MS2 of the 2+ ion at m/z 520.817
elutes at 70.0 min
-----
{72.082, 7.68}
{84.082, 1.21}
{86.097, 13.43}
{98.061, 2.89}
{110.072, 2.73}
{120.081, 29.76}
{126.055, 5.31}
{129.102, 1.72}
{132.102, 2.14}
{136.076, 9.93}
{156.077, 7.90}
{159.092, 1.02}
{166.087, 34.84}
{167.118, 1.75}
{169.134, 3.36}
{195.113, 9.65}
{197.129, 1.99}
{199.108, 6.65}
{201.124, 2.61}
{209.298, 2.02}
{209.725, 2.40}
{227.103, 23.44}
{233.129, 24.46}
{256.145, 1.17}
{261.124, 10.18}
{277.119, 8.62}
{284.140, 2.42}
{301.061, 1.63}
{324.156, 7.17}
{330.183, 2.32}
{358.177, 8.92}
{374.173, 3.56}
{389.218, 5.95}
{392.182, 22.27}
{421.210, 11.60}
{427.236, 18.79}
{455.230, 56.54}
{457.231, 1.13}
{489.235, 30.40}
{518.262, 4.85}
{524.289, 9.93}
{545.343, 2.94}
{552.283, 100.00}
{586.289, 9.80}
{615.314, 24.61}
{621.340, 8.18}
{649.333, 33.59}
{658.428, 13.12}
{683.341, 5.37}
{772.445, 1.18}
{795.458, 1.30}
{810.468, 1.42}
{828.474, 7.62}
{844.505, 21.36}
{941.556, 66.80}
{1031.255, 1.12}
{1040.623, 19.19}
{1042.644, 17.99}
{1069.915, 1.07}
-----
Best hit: VPWLKREL (near certain)
Formula: C50H81N13O11
Taxon: Homo sapiens
Neutral mass: 1039.619 Da
Order not shown by the fragments: K5-E7
Labelled peaks: 132.102 = y1 | 545.343 = y4 | 658.428 = y5 | 844.505 = y6 | 941.556 = y7 | 197.129 = b2 | 169.134 = a2 | 1040.623 = precursor | 72.082 = imm. V | 84.082 = imm. K-NH3 | 86.097 = imm. L/I | 159.092 = imm. W
Probable co-eluting peptide: PYPPPPPEF/2 at m/z 520.76, with 166.087 = y1 | 261.124 = b2 | 358.177 = b3 | 392.182 = y3 | 455.230 = b4 | 489.235 = y4 | 552.283 = b5 | 586.289 = y5 | 649.333 = b6 | 683.341 = y6

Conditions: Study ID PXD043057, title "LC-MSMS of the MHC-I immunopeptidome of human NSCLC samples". organism=Homo sapiens. Sample conditions: material: lung tumor tissue; clinical group: non-small cell lung carcinoma; extract: MHC class I immunoprecipitation (W6/32), eluted peptides. The peptides were measured without protease digestion. Mass spectrometer used: orbitrap.